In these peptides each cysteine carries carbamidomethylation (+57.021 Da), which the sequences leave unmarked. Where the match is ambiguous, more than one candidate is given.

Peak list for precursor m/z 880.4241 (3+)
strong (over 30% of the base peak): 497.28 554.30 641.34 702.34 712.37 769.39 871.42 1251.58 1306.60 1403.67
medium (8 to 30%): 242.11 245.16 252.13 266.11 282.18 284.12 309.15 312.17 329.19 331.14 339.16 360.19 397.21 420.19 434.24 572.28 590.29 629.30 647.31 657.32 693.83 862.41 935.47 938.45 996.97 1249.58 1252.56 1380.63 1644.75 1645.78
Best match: GFSGLQGPPGPPGSPGEQGPS(-h2o)GASGPAGPR
Confidence: outside chance, 20%
Lower-ranked matches: GFSGLQGPPGPPGSPGE(-h2o)QGPSGASGPAGPR (outside chance, 15%)
Precursor neutral mass: 2638.250 Da
Peaks accounted for (best match): internal-PGS 242.11, internal-GPP 252.13, internal-PGE-H2O 266.11, internal-PGE 284.12, internal-GPPG 309.15, y(3)-NH3 312.17, y(3) 329.19, b(4)-H2O 331.14, internal-PPGS 339.16, y(5) 497.28, y(6) 554.30, b(6)-H2O 572.28, b(6) 590.29, b(7)-H2O 629.30, y(7) 641.34, b(7) 647.31, y(16)-NH3^2+ 693.83, y(16)^2+ 702.34, y(8) 712.37, y(9) 769.39, y(20)-H2O^2+ 862.41, y(20)^2+ 871.42, y(11) 935.47, y(23)^2+ 996.97, y(14) 1249.58, y(15) 1306.60, y(16) 1403.67, y(19) 1644.75

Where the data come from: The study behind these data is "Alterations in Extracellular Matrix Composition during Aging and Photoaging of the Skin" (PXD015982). Source species: Homo sapiens. Protease: trypsin. Tandem mass spectra were obtained on LTQ Orbitrap Velos.